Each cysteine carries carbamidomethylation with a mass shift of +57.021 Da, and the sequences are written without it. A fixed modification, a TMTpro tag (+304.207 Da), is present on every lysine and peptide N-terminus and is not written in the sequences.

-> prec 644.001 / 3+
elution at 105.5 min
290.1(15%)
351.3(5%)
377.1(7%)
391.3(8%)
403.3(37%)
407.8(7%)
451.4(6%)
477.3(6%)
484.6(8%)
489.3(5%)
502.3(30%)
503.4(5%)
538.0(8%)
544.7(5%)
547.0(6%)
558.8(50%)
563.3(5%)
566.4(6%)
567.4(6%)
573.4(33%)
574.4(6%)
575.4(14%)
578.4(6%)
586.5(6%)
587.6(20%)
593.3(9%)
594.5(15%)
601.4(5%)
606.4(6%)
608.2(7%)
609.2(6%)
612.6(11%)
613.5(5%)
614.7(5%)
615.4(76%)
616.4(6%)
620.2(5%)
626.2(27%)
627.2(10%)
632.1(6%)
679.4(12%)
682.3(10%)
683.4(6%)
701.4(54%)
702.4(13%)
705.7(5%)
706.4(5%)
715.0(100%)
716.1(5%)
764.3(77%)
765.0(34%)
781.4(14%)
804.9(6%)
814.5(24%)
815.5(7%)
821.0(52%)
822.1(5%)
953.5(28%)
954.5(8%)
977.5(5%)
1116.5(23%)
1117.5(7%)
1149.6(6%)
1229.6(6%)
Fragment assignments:
mz,ion
290.1,y2
351.3,y6++
391.3,b4++
403.3,y3
407.8,y7++
489.3,y8++
502.3,y4
503.4,y4 iso1
538.0,y9-H2O++
547.0,y9++
558.8,b7++
567.4,b2
573.4,y5
574.4,y5 iso1
575.4,y10++
606.4,b8-H2O++
615.4,b8++
679.4,b9++
682.3,b3 or y12++
701.4,y6
702.4,y6 iso1
715.0,b10++
764.3,b11++ or b4-NH3
781.4,b4
814.5,y7
815.5,y7 iso1
821.0,b12++
953.5,b6
954.5,b6 iso1
977.5,y8
1116.5,b7
1117.5,b7 iso1
1149.6,y10
1229.6,b8
Candidate: DFN(+0.98)VGDYIQAVLDR
Posterior probability: 98%
Competing matches: none close
Formula: C80[13C]7H133N19[15N]2O28 | Calculated mass: 1928.9804 Da | Explained intensity: 75% | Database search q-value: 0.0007 | Protein: Glycogen phosphorylase, liver form (PYGL, P06737) | Species: Homo sapiens | Measured neutral mass: 1928.981 Da | Residues whose order the peaks leave open: D1-F2, N3-V4, D13-R14

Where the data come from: The origin of the sample is Homo sapiens. Sample conditions: material: retina (macular punch inferior to fovea); mixed in multiplex: post-mortem interval 12 h and 18 h, 7 donors; fraction: high pH fraction 26% acetonitrile. Enzyme used for proteolysis: trypsin. Fragmentation was carried out by CID, with Orbitrap Eclipse as the instrument. Low-resolution MS/MS; allow 0.5 m/z on fragment masses.